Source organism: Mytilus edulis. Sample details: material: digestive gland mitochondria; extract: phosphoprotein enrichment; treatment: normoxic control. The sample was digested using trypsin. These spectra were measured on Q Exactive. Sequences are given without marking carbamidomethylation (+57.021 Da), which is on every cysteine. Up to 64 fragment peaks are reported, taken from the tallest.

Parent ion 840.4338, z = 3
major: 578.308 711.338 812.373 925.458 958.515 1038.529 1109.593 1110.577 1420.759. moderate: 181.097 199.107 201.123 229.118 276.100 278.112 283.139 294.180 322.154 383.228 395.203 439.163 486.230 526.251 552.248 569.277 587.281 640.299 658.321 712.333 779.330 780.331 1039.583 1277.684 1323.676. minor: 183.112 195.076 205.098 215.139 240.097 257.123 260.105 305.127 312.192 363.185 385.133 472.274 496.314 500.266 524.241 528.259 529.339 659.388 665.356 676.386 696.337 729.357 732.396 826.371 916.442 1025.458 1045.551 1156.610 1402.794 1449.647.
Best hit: QM[+15.9949]PTIAANQQPTIAIITANYSEK
Match probability: 99%
Elemental formula: C109H179N29O37S; Error: +2.3 ppm; Intensity explained: 50%; Bond coverage: 13 of 22; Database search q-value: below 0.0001; Neutral mass: 2518.280 Da
Fragment matches:
363.19  y3
526.25  y4
640.30  y5
711.34  y6
812.37  y7
925.46  y8
1038.53  y9
1109.59  y10
1420.76  y13
276.10  b2
587.28  b5
658.32  b6
729.36  b7
569.28  b5-H2O
665.36  b7-CH4SO
712.33  b7-NH3
826.37  b8-NH3
181.10  internal-PT-H2O
199.11  internal-PT
215.14  internal-TI
257.12  internal-QQ
278.11  internal-NY
294.18  internal-PTI-H2O
312.19  internal-PTI
383.23  internal-PTIA
496.31  internal-PTIAI